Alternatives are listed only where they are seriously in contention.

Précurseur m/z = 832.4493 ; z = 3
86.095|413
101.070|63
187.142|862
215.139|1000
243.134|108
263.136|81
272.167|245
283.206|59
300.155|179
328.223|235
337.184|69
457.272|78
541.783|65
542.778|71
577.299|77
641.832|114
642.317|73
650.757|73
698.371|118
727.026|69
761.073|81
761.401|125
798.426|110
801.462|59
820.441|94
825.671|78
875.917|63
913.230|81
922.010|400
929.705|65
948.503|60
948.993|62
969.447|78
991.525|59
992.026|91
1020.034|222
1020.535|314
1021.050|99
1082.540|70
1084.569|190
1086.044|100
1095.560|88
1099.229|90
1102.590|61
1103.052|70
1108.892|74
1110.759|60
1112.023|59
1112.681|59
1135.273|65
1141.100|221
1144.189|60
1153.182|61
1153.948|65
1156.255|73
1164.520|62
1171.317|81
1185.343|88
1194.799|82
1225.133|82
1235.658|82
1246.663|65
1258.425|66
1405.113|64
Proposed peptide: TLLEGSGLESILSIIHSC[Carbamidomethyl]LAEPR
Estimated confidence: 0.90
Elemental formula: C108H183N29O36S | Precursor mass error: +6.4 ppm | Bond coverage: 10 of 22
Fragment ions: y2 = 272.167 | y8 = 969.447 | y9 = 1082.540 | y9²⁺ = 541.783 | y11²⁺ = 641.832 | y12²⁺ = 698.371 | y14²⁺ = 798.426 | y18²⁺ = 991.525 | y19²⁺ = 1020.034 | y20²⁺ = 1084.569 | y21²⁺ = 1141.100 | b2 = 215.139 | b3 = 328.223 | b4 = 457.272 | a2 = 187.142 | internal-LE = 243.134 | internal-LEG = 300.155 | Imm-L/I = 86.095 | y18²⁺ isotope = 992.026 | y19²⁺ isotope = 1020.535

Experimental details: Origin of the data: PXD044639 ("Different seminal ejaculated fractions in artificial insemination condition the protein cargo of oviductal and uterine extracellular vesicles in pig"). The specimen is from Sus scrofa domesticus. Sample conditions: strain: Large White x Landrace crossbred sows; time: day 6 after onset of estrus or insemination; method: Agilent 6550 Q-TOF, reversed-phase C18, positive ESI, auto MS/MS. The peptides come from proteins digested with trypsin. Fragmentation technique: CID.